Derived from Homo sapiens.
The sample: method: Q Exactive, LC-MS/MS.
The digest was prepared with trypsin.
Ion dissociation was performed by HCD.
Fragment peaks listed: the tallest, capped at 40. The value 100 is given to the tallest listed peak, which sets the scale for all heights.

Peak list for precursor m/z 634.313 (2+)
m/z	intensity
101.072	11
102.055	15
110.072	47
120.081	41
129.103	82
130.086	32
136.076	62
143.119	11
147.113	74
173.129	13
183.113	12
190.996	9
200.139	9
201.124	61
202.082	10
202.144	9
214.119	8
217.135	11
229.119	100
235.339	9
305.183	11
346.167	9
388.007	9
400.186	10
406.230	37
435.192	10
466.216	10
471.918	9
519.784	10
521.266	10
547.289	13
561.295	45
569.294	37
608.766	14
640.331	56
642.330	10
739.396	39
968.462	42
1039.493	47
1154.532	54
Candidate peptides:
* IDANN[Deamidated]VAYTTGK (low, 60%)
* IDAN[Deamidated]NVAYTTGK (low, 40%)
From protein: Gamma-butyrobetaine dioxygenase (BBOX1, O75936)
Location: 187-198
Precursor neutral mass: 1266.611 Da
Fragment assignments for the first candidate:
101.072	11	unassigned
102.055	15	unassigned
110.072	47	unassigned
120.081	41	unassigned
129.103	82	y1-H2O
130.086	32	y1-NH3
136.076	62	Imm-Y
143.119	11	unassigned
147.113	74	y1
173.129	13	unassigned
183.113	12	unassigned
190.996	9	unassigned
200.139	9	unassigned
201.124	61	a2
202.082	10	unassigned
202.144	9	unassigned
214.119	8	unassigned
217.135	11	unassigned
229.119	100	b2
235.339	9	unassigned
305.183	11	y3
346.167	9	unassigned
388.007	9	unassigned
400.186	10	internal-ANN[Deamidated]V
406.230	37	y4
435.192	10	unassigned
466.216	10	unassigned
471.918	9	unassigned
519.784	10	unassigned
521.266	10	unassigned
547.289	13	unassigned
561.295	45	unassigned
569.294	37	y5
608.766	14	unassigned
640.331	56	y6
642.330	10	unassigned
739.396	39	y7
968.462	42	y9
1039.493	47	y10
1154.532	54	y11